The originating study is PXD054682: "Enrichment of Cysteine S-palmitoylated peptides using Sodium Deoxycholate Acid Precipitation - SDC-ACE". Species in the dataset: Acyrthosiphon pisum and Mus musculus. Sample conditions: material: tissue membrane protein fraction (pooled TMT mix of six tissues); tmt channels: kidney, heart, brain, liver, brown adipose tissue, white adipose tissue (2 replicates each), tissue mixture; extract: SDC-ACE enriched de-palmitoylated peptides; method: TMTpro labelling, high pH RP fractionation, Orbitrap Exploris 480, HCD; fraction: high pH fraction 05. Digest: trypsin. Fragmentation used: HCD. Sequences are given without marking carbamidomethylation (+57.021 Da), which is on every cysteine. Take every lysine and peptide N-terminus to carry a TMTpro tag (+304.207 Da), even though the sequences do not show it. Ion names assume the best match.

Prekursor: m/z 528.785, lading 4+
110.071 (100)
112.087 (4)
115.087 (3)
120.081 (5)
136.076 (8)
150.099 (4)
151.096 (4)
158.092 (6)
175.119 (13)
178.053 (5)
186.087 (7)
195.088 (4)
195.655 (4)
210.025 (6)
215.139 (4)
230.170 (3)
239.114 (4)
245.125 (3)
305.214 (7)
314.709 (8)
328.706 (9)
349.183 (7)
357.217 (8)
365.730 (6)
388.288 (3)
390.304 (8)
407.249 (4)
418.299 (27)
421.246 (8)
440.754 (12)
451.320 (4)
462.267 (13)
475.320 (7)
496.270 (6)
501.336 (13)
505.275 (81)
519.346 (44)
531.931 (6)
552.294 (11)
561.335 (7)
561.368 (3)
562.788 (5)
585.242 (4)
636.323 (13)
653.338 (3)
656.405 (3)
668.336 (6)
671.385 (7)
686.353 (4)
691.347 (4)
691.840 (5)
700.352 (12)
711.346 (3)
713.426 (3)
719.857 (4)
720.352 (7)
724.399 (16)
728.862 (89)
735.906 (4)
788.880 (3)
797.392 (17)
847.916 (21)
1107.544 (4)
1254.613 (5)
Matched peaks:
imm(H)	110.071
imm(R-17)	112.087
imm(F)	120.081
imm(Y)	136.076
y1-17	158.092
y1	175.119
internal GQ	186.087
internal HG	195.088
internal TH	239.114
y2-17	245.125
intact tag	305.214
b3^2	328.706
y3	349.183
b4^2	357.217
a1	390.304
b1	418.299
b5^2	421.246
y7^2	440.754
y4	462.267
y8-18^2	496.270
b2-18	501.336
y8^2	505.275
b2	519.346
y13^3	531.931
b7^2	552.294
y5	561.335
y9^2	562.788
y10^2	636.323
b3	656.405
b9-17^2	686.353
y11-18^2	691.347
y11-17^2	691.840
y11^2	700.352
b4	713.426
y12-18^2	719.857
y12-17^2	720.352
y6	724.399
y12^2	728.862
y13-17^2	788.880
y13^2	797.392
y14^2	847.916
y9-17	1107.544
y10-17	1254.613
Leading candidate: ITHGQFDERYVLSSR
How sure: 0.99
Alternatives: none found
Elemental formula: C87[13C]7H147N25[15N]2O28
Calculated monoisotopic mass: 2111.1084 Da
Intensity explained: 87%
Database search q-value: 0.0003
Organism: Mus musculus